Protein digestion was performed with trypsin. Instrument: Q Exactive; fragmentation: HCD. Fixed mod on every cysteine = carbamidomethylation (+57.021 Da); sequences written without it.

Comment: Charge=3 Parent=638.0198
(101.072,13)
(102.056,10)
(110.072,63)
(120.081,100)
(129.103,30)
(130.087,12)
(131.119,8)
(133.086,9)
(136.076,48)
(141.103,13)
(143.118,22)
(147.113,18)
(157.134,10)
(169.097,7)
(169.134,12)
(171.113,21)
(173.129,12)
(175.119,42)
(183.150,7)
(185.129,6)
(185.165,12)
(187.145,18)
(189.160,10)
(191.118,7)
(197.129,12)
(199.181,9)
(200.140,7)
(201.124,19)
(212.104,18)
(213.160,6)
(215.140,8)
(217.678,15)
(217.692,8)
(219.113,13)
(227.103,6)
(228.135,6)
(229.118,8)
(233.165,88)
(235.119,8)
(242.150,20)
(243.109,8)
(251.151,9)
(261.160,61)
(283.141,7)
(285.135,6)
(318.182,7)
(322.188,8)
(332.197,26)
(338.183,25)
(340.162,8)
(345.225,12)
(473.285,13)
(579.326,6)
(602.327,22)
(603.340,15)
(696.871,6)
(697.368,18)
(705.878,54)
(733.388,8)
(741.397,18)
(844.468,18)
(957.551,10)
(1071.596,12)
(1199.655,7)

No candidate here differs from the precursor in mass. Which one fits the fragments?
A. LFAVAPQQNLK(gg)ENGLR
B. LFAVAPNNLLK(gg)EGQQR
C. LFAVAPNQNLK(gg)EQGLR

C fits best.

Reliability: near certain
Peak labels:
101.072 → imm(Q)
102.056 → imm(E)
120.081 → imm(F)
141.103 → internal-AP-28
143.118 → internal-AV-28
169.097 → internal-AP
171.113 → internal-AV
175.119 → y1
191.118 → internal-FA-28
200.140 → internal-NL-28
212.104 → internal-PN
219.113 → internal-FA
228.135 → internal-NL
233.165 → a2
242.150 → internal-AVA
243.109 → internal-NQ
261.160 → b2
283.141 → internal-APN
318.182 → internal-FAV
332.197 → b3
340.162 → internal-PNQ
345.225 → y3
473.285 → y4
602.327 → y5
696.871 → y11-18^2
697.368 → y11-17^2
705.878 → y11^2
741.397 → y12^2
844.468 → y6
957.551 → y7
1071.596 → y8
1199.655 → y9